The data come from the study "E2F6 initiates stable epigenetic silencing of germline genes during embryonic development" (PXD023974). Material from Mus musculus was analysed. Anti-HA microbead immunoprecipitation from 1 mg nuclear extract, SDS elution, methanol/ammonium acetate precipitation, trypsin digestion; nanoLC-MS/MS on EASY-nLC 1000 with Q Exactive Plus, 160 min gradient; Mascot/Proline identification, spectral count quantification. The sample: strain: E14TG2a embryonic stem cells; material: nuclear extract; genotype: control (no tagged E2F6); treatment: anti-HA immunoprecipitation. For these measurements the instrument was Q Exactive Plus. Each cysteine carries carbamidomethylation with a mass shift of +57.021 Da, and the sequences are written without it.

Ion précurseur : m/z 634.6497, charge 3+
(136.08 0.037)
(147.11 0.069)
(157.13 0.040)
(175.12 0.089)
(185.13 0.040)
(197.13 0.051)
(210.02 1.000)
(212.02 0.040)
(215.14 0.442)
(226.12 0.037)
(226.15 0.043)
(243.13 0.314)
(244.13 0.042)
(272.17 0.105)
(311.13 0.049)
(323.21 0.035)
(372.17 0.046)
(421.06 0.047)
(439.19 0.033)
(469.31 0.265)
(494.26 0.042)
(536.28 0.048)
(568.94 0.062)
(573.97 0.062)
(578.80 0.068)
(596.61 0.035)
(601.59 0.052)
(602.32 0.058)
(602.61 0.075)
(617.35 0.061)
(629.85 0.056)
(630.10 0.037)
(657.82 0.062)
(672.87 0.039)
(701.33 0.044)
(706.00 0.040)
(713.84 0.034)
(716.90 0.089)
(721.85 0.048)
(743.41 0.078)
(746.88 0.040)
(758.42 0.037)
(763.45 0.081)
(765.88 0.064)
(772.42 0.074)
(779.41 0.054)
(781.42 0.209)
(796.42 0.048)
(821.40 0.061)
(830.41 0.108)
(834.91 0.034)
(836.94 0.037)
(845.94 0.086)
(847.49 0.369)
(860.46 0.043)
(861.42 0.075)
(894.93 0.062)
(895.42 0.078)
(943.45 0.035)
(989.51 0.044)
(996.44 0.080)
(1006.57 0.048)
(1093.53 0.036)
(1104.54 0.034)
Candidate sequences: {"LEEAQQVDKPQS[Phospho]PPKK": "high"}
Error: -1.2 ppm; Matched intensity: 42%; Backbone bonds with an ion: 8 of 15; Protein's organism: Mus musculus; Neutral mass: 1900.927 Da; Order taken from the database: A4-V7, P10-S12, P13-K15
Peaks accounted for: {"147.11": "y1", "469.31": "y4", "861.42": "y7", "989.51": "y8", "1104.54": "y9", "765.88": "y13^2", "830.41": "y14^2", "894.93": "y15^2", "243.13": "b2", "372.17": "b3", "763.45": "y7-98", "1006.57": "y9-98", "617.35": "y11-98^2", "721.85": "y12-17^2", "716.90": "y13-98^2", "781.42": "y14-98^2", "821.40": "y14-18^2", "845.94": "y15-98^2", "215.14": "a2", "226.12": "internal PQ", "226.15": "internal KP", "244.13": "internal DK", "323.21": "internal PPK", "895.42": "y15^2 13C"}